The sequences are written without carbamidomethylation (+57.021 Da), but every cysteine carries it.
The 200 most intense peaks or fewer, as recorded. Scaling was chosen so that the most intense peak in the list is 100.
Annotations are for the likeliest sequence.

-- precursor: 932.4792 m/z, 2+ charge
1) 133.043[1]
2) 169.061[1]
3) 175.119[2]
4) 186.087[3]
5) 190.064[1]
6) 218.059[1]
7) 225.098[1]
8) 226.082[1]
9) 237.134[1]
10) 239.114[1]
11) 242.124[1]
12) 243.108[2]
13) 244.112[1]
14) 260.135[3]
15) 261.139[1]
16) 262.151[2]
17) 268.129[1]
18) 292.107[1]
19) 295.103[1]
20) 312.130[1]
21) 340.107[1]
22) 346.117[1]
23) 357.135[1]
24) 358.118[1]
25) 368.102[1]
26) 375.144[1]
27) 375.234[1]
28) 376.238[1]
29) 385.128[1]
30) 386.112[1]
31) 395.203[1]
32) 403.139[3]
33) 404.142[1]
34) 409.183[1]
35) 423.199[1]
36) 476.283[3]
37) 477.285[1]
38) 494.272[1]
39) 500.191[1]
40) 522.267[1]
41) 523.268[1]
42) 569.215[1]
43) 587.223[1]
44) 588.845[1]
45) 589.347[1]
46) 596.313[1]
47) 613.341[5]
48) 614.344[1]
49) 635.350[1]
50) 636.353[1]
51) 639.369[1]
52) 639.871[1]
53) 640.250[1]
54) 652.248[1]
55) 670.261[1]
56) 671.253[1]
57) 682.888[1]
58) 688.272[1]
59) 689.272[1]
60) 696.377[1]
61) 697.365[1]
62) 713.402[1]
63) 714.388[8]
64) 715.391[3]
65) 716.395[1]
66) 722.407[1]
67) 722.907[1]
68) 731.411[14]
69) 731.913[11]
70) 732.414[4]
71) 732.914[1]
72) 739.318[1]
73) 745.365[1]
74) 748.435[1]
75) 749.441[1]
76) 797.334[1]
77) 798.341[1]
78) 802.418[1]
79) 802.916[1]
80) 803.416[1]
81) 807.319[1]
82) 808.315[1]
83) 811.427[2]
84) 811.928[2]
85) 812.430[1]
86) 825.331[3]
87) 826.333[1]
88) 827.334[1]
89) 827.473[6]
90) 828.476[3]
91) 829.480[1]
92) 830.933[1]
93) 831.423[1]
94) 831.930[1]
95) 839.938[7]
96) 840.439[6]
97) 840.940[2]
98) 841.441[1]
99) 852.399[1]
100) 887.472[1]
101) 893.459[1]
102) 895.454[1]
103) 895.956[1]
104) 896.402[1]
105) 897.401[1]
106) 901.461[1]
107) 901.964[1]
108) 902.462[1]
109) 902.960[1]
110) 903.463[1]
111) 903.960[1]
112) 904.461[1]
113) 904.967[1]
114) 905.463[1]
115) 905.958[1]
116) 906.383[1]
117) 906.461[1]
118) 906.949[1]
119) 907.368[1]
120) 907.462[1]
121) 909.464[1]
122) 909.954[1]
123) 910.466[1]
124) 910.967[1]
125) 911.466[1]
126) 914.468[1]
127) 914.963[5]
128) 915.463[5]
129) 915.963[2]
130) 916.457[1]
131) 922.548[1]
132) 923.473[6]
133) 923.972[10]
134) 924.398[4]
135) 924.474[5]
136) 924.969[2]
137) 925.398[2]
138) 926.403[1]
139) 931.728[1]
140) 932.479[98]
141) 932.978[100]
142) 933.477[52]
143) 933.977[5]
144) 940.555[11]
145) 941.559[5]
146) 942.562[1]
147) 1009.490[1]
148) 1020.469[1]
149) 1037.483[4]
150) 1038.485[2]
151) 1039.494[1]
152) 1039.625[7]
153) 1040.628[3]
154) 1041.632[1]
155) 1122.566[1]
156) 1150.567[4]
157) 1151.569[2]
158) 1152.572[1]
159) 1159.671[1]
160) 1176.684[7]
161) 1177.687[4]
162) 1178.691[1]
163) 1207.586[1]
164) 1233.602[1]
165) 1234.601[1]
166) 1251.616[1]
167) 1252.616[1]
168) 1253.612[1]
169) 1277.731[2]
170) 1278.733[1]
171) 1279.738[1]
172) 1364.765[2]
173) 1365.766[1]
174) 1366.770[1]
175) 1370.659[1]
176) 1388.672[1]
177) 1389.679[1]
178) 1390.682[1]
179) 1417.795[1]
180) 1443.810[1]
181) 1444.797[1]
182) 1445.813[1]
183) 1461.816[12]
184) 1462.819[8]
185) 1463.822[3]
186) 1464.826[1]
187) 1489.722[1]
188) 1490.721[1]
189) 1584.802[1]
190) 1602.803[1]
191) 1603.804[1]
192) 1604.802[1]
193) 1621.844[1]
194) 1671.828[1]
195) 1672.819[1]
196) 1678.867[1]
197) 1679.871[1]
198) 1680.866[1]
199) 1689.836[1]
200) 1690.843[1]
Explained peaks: 133.043 immonium C(cam) | 169.061 b2-NH3 | 175.119 y1 | 186.087 b2 | 190.064 internal GC-CO | 218.059 internal GC | 225.098 b3-H2O | 226.082 b3-NH3 | 237.134 internal HV | 239.114 internal TH | 243.108 b3 | 244.112 b3 isotope | 262.151 y2 | 346.117 internal QGC | 375.144 a4 | 375.234 y3 | 376.238 y3 isotope | 385.128 b4-H2O | 386.112 b4-NH3 | 403.139 b4 | 404.142 b4 isotope | 423.199 internal PSTH | 476.283 y4 | 477.285 y4 isotope | 500.191 b5 | 522.267 internal PSTHV | 523.268 internal PSTHV isotope | 569.215 b6-H2O | 587.223 b6 | 588.845 y10 2+ | 589.347 y10 2+ isotope | 596.313 y5-NH3 | 613.341 y5 | 614.344 y5 isotope | 635.350 internal PSTHVL | 636.353 internal PSTHVL isotope | 639.369 y11 2+ | 639.871 y11 2+ isotope | 670.261 b7-H2O | 682.888 y12 2+ | 688.272 b7 | 689.272 b7 isotope | 696.377 y6-H2O | 697.365 y6-NH3 | 714.388 y6 | 715.391 y6 isotope | 716.395 y6 2nd isotope | 722.407 y13-H2O 2+ | 722.907 y13-H2O 2+ isotope | 731.411 y13 2+ | 731.913 y13 2+ isotope | 732.414 y13 2+ 2nd isotope | 732.914 y13 2+ 3rd isotope | 745.365 b14 2+ | 797.334 a8 | 798.341 a8 isotope | 802.418 y14-H2O 2+ | 802.916 y14-NH3 2+ | 803.416 y14-NH3 2+ isotope | 807.319 b8-H2O | 808.315 b8-H2O isotope | 811.427 y14 2+ | 811.928 y14 2+ isotope | 812.430 y14 2+ 2nd isotope | 825.331 b8 | 826.333 b8 isotope | 827.334 b8 2nd isotope | 827.473 y7 | 828.476 y7 isotope | 829.480 y7 2nd isotope | 830.933 y15-H2O 2+ | 831.423 y15-NH3 2+ | 831.930 y15-NH3 2+ isotope | 839.938 y15 2+ | 840.439 y15 2+ isotope | 840.940 y15 2+ 2nd isotope | 841.441 y15 2+ 3rd isotope | 895.454 y16-NH3 2+ | 895.956 y16-NH3 2+ isotope | 896.402 a9 | 897.401 a9 isotope | 906.383 b9-H2O | 907.368 b9-NH3 | 922.548 y8-H2O | 923.473 parent-H2O 2+ | 923.972 parent-NH3 2+ | 924.398 b9 | 924.474 parent-NH3 2+ isotope | 924.969 parent-NH3 2+ 2nd isotope | 925.398 b9 isotope | 926.403 b9 2nd isotope | 932.479 parent 2+ | 932.978 parent 2+ isotope | 933.477 parent 2+ 2nd isotope | 933.977 parent 2+ 3rd isotope | 940.555 y8 | 941.559 y8 isotope | 942.562 y8 2nd isotope | 1009.490 a10 | 1037.483 b10 | 1038.485 b10 isotope | 1039.494 b10 2nd isotope | 1039.625 y9 | 1040.628 y9 isotope | 1041.632 y9 2nd isotope | 1122.566 a11 | 1150.567 b11 | 1151.569 b11 isotope | 1152.572 b11 2nd isotope | 1176.684 y10 | 1177.687 y10 isotope | 1178.691 y10 2nd isotope | 1233.602 b12-H2O | 1234.601 b12-H2O isotope | 1251.616 b12 | 1252.616 b12 isotope | 1253.612 b12 2nd isotope | 1277.731 y11 | 1278.733 y11 isotope | 1279.738 y11 2nd isotope | 1364.765 y12 | 1365.766 y12 isotope | 1366.770 y12 2nd isotope | 1370.659 b13-H2O | 1388.672 b13 | 1389.679 b13 isotope | 1390.682 b13 2nd isotope | 1443.810 y13-H2O | 1444.797 y13-NH3 | 1461.816 y13 | 1462.819 y13 isotope | 1463.822 y13 2nd isotope | 1464.826 y13 3rd isotope | 1489.722 b14 | 1490.721 b14 isotope | 1584.802 b15-H2O | 1602.803 b15 | 1603.804 b15 isotope | 1604.802 b15 2nd isotope | 1621.844 y14 | 1671.828 b16-H2O | 1672.819 b16-H2O isotope | 1678.867 y15 | 1679.871 y15 isotope | 1680.866 y15 2nd isotope | 1689.836 b16 | 1690.843 b16 isotope
Sequences that fit:
- GQGCPSTHVLLTHTISR	99%
Modified residues: only the fixed ones
Molecular formula: C78H130N26O25S
Intensity explained: 94%
Bond coverage: 15 of 16
Protein's organism: Homo sapiens
Measured neutral mass: 1862.944 Da
Order not fixed by the main ion series: G1-Q2

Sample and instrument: The biological material was derived from Homo sapiens. Experimental condition: strain: A549; material: cells; treatment: TNF-alpha; extract: FLAG-TNF receptor complex pull-down, in-gel digestion; method: SILAC labelling; fraction: 8. Peptides were produced with trypsin as the protease. Note that fragmentation was by HCD.